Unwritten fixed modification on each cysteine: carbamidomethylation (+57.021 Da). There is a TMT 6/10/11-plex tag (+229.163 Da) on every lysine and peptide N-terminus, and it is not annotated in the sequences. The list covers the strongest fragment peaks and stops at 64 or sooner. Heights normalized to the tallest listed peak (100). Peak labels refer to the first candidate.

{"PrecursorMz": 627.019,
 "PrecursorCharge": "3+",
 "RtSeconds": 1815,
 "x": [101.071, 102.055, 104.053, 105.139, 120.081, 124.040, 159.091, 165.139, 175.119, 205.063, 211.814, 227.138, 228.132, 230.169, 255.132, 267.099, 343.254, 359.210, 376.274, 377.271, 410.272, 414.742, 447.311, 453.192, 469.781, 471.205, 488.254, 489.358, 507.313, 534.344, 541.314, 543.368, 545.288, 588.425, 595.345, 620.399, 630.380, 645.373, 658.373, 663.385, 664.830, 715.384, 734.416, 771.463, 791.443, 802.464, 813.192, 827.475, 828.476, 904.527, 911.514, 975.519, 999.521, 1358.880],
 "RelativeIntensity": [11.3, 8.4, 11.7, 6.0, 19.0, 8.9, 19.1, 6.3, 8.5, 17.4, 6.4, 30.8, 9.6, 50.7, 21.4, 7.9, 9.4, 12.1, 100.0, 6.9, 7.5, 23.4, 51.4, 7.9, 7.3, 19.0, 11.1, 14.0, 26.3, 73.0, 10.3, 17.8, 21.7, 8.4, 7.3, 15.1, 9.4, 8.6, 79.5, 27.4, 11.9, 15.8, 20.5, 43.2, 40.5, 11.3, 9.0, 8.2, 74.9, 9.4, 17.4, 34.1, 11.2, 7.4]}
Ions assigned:
m/z 376.274: y1
m/z 447.311: y2
m/z 534.344: y3
m/z 663.385: y4
m/z 734.416: y5
m/z 791.443: y6
m/z 904.527: y7
m/z 359.210: b1
m/z 545.288: b2
m/z 658.373: b3
m/z 771.463: b4
m/z 828.476: b5
m/z 975.519: b6
m/z 645.373: y4-H2O
m/z 911.514: b6-CH4SO
m/z 630.380: a3
m/z 205.063: int GM[Oxidation]
m/z 102.055: E immonium
m/z 104.053: M immonium
m/z 159.091: W immonium
m/z 230.169: intact tag
First choice: EWLIGM[Oxidation]LGAESAK
Confidence: 99%
Molecular formula: C79[13C]8H141N17[15N]2O24S
Monoisotopic mass: 1878.0327 Da
Backbone bonds with an ion: 12 of 12
Protein: DNA topoisomerase 2-alpha (TOP2A, O42130)
Location: 1036-1048
Precursor neutral mass: 1878.035 Da
Order not fixed by the main ion series: none

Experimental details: Source organism: Gallus gallus. Conditions of this sample: strain: specific-pathogen-free chicken; material: bursa of Fabricius; fraction: 5. Proteins were subjected to digestion with trypsin. Setup: Q Exactive Plus, HCD.